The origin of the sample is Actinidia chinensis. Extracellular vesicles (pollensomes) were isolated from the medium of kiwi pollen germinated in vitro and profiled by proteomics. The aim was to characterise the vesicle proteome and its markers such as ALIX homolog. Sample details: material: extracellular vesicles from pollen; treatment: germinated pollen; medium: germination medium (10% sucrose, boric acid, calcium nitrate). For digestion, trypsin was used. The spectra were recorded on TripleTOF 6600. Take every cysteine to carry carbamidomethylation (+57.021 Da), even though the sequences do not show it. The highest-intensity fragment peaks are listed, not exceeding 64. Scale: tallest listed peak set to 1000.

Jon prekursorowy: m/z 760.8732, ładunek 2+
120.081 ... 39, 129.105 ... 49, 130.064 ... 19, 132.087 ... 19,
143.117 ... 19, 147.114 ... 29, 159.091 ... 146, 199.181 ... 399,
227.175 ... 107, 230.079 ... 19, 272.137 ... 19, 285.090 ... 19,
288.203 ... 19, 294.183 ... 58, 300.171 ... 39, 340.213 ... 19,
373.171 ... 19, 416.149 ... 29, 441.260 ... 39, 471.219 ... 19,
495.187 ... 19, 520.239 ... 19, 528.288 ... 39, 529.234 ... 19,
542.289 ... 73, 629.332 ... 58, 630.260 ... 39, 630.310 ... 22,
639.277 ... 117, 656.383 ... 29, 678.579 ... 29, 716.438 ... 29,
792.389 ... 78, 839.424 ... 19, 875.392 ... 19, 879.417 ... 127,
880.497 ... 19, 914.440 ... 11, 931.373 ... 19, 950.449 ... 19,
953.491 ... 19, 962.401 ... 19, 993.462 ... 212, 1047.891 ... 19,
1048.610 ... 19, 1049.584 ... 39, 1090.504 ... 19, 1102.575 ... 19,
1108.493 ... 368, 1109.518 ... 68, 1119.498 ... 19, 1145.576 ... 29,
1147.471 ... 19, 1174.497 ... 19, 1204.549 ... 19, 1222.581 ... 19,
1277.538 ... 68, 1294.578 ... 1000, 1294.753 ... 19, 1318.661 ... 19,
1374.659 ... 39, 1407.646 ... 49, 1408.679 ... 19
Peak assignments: F immonium = 120.081; y1 = 147.114; W immonium = 159.091; a2 = 199.181; b2 = 227.175; y2 = 294.183; IW internal = 300.171; b4 = 528.288; y4 = 542.289; y5 = 629.332; y10-NH3 2+ = 639.277; y6 = 792.389; b7-NH3 = 875.392; y7 = 879.417; y8 = 993.462; y9-H2O = 1090.504; y9 = 1108.493; y10-NH3 = 1277.538; y10 = 1294.578; b11 = 1374.659; y11 = 1407.646
Peptide call: LIWDNSYSTFFK
Estimated confidence: high
PTMs: none
Calculated mass: 1519.7347 Da
Cleavages seen: 10 of 11
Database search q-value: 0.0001
Observed mass: 1519.732 Da